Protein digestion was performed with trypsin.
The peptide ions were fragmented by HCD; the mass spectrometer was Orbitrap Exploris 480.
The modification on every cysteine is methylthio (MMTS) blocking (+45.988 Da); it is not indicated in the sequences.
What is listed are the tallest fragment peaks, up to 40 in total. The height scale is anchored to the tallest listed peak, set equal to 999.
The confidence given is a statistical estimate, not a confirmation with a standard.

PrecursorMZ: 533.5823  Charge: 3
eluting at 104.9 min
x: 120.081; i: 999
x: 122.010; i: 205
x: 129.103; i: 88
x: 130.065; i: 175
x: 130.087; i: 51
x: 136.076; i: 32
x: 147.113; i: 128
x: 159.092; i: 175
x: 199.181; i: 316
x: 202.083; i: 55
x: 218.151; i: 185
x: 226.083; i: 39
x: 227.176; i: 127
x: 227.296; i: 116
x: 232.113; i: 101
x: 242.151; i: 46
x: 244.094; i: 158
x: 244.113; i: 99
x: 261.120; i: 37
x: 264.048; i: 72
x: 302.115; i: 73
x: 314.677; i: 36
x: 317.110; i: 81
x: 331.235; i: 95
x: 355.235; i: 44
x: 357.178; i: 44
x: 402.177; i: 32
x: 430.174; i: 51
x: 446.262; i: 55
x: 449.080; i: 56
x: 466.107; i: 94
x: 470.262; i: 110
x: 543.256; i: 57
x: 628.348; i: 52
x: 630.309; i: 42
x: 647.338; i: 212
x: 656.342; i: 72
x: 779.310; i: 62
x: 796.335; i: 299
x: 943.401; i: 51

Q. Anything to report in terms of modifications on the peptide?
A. No modifications to list.

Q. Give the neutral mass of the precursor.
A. It comes to 1597.725 Da, via (m/z − 1.00728) × 3.

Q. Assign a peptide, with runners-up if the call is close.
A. LIQDWFCNSDIAK, 0.99

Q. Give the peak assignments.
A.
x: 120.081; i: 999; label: imm(F)
x: 122.010; i: 205; label: n/a
x: 129.103; i: 88; label: y1-H2O
x: 130.065; i: 175; label: n/a
x: 130.087; i: 51; label: y1-NH3
x: 136.076; i: 32; label: n/a
x: 147.113; i: 128; label: y1
x: 159.092; i: 175; label: imm(W)
x: 199.181; i: 316; label: a2
x: 202.083; i: 55; label: internal NS
x: 218.151; i: 185; label: y2
x: 226.083; i: 39; label: n/a
x: 227.176; i: 127; label: b2
x: 227.296; i: 116; label: n/a
x: 232.113; i: 101; label: n/a
x: 242.151; i: 46; label: internal IQ
x: 244.094; i: 158; label: internal QD
x: 244.113; i: 99; label: n/a
x: 261.120; i: 37; label: n/a
x: 264.048; i: 72; label: internal CN
x: 302.115; i: 73; label: internal DW
x: 314.677; i: 36; label: n/a
x: 317.110; i: 81; label: internal NSD
x: 331.235; i: 95; label: y3
x: 355.235; i: 44; label: b3
x: 357.178; i: 44; label: internal IQD
x: 402.177; i: 32; label: n/a
x: 430.174; i: 51; label: internal QDW
x: 446.262; i: 55; label: y4
x: 449.080; i: 56; label: n/a
x: 466.107; i: 94; label: internal CNSD
x: 470.262; i: 110; label: b4
x: 543.256; i: 57; label: internal IQDW
x: 628.348; i: 52; label: a5
x: 630.309; i: 42; label: y6-NH3
x: 647.338; i: 212; label: y6
x: 656.342; i: 72; label: b5
x: 779.310; i: 62; label: y7-NH3
x: 796.335; i: 299; label: y7
x: 943.401; i: 51; label: y8

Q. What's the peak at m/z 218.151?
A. At m/z 218.151: y2, corresponding to the last 2 residues (AK), charge 1+.

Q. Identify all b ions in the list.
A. b2, b3, b4 and b5.